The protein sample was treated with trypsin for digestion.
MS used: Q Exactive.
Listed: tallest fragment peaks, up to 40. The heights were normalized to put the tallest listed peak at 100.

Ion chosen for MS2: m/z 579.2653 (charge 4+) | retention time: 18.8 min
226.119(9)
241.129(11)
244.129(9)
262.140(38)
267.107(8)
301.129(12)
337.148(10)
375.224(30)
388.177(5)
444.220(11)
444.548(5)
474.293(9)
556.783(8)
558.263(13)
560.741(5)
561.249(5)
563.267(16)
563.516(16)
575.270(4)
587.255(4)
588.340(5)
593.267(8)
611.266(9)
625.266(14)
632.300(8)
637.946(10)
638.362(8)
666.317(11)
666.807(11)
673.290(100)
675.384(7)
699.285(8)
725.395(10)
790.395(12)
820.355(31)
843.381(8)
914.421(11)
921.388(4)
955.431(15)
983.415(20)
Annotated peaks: b_2-NH3 (241.129) | y_2-H2O (244.129) | y_2 (262.140) | internal HE (267.107) | internal YH (301.129) | b_6^2 (337.148) | y_3 (375.224) | b_4 (444.220) | y_11^3 (444.548) | y_4 (474.293) | b_5 (558.263) | b_9^2 (560.741) | p-CH4SO^4 (563.267) | p-CH4SO^4 13C (563.516) | y_5 (588.340) | b_10^2 (625.266) | y_11^2 (666.317) | b_6 (673.290) | y_7 (790.395) | b_7 (820.355) | y_16-H2O^2 (955.431) | b_8 (983.415)
Shortlist:
1. TREGNDFYHEM(+15.99)KDSNVLDK: very strong, 99%
Formula: C97H148N28O36S; Calculated mass: 2313.0332 Da; Error: -0.5 ppm; Cleavages seen: 12 of 18; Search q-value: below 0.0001; Precursor neutral mass: 2313.032 Da